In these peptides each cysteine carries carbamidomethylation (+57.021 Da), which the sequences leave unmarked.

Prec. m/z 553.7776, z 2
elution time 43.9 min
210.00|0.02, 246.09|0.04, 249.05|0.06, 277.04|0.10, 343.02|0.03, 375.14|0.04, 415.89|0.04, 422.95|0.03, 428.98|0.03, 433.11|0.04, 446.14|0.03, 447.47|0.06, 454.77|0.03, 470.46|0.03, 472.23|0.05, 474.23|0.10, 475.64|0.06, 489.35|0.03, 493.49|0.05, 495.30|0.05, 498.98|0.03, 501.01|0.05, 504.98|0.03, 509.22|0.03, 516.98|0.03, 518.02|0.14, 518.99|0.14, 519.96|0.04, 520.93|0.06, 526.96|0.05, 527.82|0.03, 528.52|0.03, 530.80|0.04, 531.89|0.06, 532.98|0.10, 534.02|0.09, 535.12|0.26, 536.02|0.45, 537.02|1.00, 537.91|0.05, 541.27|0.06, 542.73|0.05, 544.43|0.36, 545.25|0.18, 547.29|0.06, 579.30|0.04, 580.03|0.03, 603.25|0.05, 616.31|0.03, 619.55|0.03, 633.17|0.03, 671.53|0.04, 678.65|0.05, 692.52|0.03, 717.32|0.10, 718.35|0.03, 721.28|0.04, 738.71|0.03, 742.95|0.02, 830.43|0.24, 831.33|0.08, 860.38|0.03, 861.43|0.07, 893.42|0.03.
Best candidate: FELNEVEAR
Reliability: 99%
Molecular formula: C48H75N13O17; Precursor error: +0.2 ppm; Intensity explained: 25%; Order not fixed by the main ion series: F1-E2, A8-R9
Fragment annotation:
m/z 544.43: precursor-H2O++
m/z 830.43: y7
m/z 277.04: b2
m/z 474.23: y4
m/z 717.32: y6
m/z 831.33: y7 isotope
m/z 861.43: b7
m/z 249.05: a2
m/z 603.25: y5
m/z 375.14: y3
m/z 246.09: y2
m/z 633.17: b5
m/z 616.31: b5-NH3
m/z 718.35: y6 isotope

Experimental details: Proteolysis was carried out with trypsin. The spectra were recorded with CID fragmentation. MS2 resolution: low (0.5 m/z tolerance).